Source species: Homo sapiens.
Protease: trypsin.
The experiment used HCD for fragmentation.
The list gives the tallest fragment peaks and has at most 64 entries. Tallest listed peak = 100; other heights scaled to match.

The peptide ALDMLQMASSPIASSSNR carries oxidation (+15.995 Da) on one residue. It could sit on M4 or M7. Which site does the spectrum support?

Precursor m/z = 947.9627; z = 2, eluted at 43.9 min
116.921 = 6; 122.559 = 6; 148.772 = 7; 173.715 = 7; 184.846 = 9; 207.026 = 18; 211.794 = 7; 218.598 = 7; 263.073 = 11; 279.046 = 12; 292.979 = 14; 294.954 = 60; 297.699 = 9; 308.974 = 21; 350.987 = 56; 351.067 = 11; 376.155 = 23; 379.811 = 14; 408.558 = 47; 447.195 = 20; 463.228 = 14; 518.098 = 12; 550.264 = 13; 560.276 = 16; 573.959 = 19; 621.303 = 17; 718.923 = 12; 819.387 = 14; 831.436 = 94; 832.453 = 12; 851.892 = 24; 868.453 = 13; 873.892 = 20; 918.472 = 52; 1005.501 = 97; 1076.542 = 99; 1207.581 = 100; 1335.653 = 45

There is a fit between b4+ at 447.195, y12+ at 1207.581 and y13+ at 1335.653 and M4, and none between b4+ at 447.195, y12+ at 1207.581 and y13+ at 1335.653 and M7. The site is M4: ALDM(ox)LQMASSPIASSSNR.

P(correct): 99%
Explained peaks: 463.228 [y4+], 550.264 [y5+], 621.303 [y6+], 831.436 [y8+], 918.472 [y9+], 1005.501 [y10+], 1076.542 [y11+], 1207.581 [y12+], 1335.653 [y13+], 447.195 [b4+], 560.276 [b5+], 819.387 [b7+], 263.073 [internal DM(ox)], 376.155 [internal LDM(ox)]